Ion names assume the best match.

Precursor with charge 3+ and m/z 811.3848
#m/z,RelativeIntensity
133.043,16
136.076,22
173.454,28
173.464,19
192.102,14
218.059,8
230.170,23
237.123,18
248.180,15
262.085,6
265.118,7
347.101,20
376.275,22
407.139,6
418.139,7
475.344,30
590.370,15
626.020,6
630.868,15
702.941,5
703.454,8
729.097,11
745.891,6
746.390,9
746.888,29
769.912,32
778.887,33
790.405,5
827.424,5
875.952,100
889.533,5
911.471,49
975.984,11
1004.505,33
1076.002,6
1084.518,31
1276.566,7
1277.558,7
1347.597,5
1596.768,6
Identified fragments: 376.275 (y1), 475.344 (y2), 590.370 (y3), 703.454 (y4), 889.533 (y5), 630.868 (y8++), 769.912 (y10++), 827.424 (y11++), 875.952 (y12++), 911.471 (y13++), 975.984 (y14++), 1004.505 (y15++), 1084.518 (y16++), 265.118 (b2), 1076.002 (y16-NH3++), 407.139 (b3-H2O), 237.123 (a2), 218.059 (int. C(cam)G), 262.085 (int. TC(cam)), 347.101 (int. C(cam)GE), 418.139 (int. C(cam)GEA), 133.043 (imm C(cam)), 136.076 (imm Y), 230.170 (whole tag)
Proposed sequence: YTC(cam)GEAPDYDRSQWLDVK(tmt)
Conf.: high
Modified residues: carbamidomethylation on C3 and a TMT 6/10/11-plex tag on K18
Intensity explained: 71%
Backbone bonds with an ion: 13 of 17
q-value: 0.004
Species: Homo sapiens

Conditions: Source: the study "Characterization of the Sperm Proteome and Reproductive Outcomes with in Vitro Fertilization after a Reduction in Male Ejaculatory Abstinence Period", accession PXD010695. Sample origin: Homo sapiens. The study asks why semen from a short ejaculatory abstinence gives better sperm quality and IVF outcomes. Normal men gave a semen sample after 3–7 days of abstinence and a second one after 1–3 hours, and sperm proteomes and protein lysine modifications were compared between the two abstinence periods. The peptides come from proteins digested with trypsin. Mass spectrometer: Orbitrap Fusion. Fragmentation method: HCD.